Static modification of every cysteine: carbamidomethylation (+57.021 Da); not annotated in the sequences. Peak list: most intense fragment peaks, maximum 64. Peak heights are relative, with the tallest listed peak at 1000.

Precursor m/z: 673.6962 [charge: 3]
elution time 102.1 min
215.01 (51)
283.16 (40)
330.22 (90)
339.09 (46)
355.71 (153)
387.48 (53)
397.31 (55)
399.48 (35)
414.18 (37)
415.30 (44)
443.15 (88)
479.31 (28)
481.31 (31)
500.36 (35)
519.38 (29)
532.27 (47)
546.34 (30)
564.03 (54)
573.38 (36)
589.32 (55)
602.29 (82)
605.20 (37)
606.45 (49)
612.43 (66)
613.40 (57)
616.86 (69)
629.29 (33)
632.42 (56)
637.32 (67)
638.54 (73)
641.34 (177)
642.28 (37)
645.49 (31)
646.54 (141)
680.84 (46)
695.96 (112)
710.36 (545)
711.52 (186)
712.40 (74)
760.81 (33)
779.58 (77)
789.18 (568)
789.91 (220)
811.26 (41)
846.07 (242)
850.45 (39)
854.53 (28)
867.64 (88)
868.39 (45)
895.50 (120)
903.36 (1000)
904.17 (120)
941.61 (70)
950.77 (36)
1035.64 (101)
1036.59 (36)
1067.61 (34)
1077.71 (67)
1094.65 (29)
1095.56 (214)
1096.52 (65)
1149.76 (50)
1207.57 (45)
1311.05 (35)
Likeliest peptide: TLDLGENQLE[-18.0106]TLPPDLLR, 0.60; TLDLGENQLET[-18.0106]LPPDLLR, 0.25; none of these, 0.15
Localization is not certain.
Protein: Leucine-rich alpha-2-glycoprotein (LRG1, P02750)
Taxon: Homo sapiens
Peak annotations under the best match:
330.22 b3
355.71 y6(2+)
415.30 a4
443.15 b4
500.36 b5
629.29 b6
646.54 b12-H2O(2+)
695.96 y12(2+)
710.36 y6
711.52 y6 M+1
789.18 y14(2+)
903.36 y16(2+)
1035.64 y9
1036.59 y9 M+1
1095.56 b10
1096.52 b10 M+1

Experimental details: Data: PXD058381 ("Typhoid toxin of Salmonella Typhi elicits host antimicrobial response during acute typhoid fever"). Sampled organism(s): Homo sapiens. Experimental condition: material: blood plasma, immunodepleted of 14 abundant proteins. The proteins underwent trypsin digestion. Precursors were fragmented using CID; instrument: LTQ Orbitrap Elite. Fragment tolerance: 0.5 m/z.